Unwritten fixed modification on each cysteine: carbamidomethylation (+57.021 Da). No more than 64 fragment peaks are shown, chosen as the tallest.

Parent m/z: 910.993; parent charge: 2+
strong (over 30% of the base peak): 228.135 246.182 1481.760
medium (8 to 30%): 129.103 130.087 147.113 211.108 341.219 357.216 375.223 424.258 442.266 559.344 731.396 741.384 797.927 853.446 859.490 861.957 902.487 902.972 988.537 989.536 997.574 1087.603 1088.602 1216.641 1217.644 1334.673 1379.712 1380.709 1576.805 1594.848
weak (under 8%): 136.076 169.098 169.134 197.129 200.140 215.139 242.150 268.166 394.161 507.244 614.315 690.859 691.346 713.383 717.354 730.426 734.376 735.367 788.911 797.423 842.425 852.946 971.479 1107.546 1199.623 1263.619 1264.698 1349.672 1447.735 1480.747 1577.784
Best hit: VQLTYEVEKGDAIEVK (near certain, 99%)
Formula: C81H133N19O28
Monoisotopic mass: 1819.9567 Da
Observed mass: 1819.971 Da
Fragment ions:
129.103 y1-H2O
130.087 y1-NH3
136.076 imm. Y
147.113 y1
197.129 int. LT-H2O
200.140 a2
211.108 b2-NH3
215.139 int. LT
228.135 b2
242.150 int. QL
246.182 y2
341.219 b3
357.216 y3-H2O
375.223 y3
394.161 int. TYE
424.258 b4-H2O
442.266 b4
507.244 int. LTYE
559.344 y5
713.383 y7-H2O
717.354 b6-NH3
731.396 y7
734.376 b6
788.911 y14-NH3++
797.423 y14++
852.946 y15-NH3++
853.446 y15-NH3++ isotope
859.490 y8
988.537 y9
1087.603 y10
1199.623 y11-NH3
1216.641 y11
1379.712 y12
1480.747 y13
1576.805 y14-NH3

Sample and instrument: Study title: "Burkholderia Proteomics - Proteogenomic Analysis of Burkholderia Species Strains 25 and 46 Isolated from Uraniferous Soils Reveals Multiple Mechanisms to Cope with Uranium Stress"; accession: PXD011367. Sample species: Burkholderia sp. H5.7(2011). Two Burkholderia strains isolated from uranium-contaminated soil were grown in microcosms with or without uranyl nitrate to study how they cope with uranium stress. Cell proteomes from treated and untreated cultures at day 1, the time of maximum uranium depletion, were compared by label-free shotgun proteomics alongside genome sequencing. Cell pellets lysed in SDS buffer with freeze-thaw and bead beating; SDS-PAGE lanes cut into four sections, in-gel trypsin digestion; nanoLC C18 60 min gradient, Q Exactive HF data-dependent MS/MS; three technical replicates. The sample: strain: SRS-46; genome: SAMN08567954; material: cells; treatment: uranyl nitrate; dose: 1000 µM uranium; time: 1 day; medium: 4 M medium with 0.04% yeast extract. For digestion, trypsin was used.